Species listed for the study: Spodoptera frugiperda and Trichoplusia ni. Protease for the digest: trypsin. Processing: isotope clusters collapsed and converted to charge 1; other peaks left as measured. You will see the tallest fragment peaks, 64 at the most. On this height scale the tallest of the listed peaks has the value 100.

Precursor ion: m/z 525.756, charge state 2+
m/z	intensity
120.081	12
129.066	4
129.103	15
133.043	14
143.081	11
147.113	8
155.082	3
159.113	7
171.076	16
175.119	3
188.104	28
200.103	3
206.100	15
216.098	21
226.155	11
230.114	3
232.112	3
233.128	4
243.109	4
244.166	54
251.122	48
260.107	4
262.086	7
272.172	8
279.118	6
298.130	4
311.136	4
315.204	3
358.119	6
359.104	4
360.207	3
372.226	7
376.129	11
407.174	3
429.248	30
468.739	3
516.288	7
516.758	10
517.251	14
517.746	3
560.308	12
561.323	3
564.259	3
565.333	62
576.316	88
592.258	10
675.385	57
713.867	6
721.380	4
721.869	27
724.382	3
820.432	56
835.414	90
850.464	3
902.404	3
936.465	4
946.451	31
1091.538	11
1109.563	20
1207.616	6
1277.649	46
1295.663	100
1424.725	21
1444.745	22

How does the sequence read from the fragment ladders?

Since the precursor at m/z 525.756 has charge 2+, its neutral mass is 1049.497 Da.

y series, C-terminal end first, starting from the mass of water plus a proton (19.018):
y1 147.113: +128.095 = K
y2 244.166: +97.053 = P
y3 315.204: +71.038 = A
y4 372.226: +57.022 = G
y5 429.248: +57.022 = G
y6 576.316: +147.068 = F
y7 675.385: +99.069 = V
y8 835.414: +160.029 = C(+57.02)
y9 936.465: +101.051 = T
Step from the last y ion to MH+: 114.04 = N

Reading the b ions from the N-terminus, with a proton (1.007) as the start:
b2 216.098: +215.091 = possibly N + T, or Q + S (order not shown)
b3 376.129: +160.031 = C(+57.02)

The peptide in the match is NTC(cam)VFGGAPK, at 1049.496 Da by calculation.

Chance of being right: 99%
Explained peaks: {"imm. F": 120.08, "internal-GA": 129.07, "y1-H2O": 129.10, "imm. C(cam)": 133.04, "y1": 147.11, "a2": 188.10, "b2": 216.10, "y2-H2O": 226.16, "internal-C(cam)V-CO": 232.11, "y2": 244.17, "internal-C(cam)V": 260.11, "internal-TC(cam)": 262.09, "y3": 315.20, "b3-H2O": 358.12, "b3-NH3": 359.10, "y4": 372.23, "b3": 376.13, "internal-C(cam)VF": 407.17, "y5": 429.25, "y9++": 468.74, "p-H2O++": 516.76, "p-NH3++": 517.25, "y6": 576.32, "y7": 675.39, "y8": 835.41, "y9": 936.47}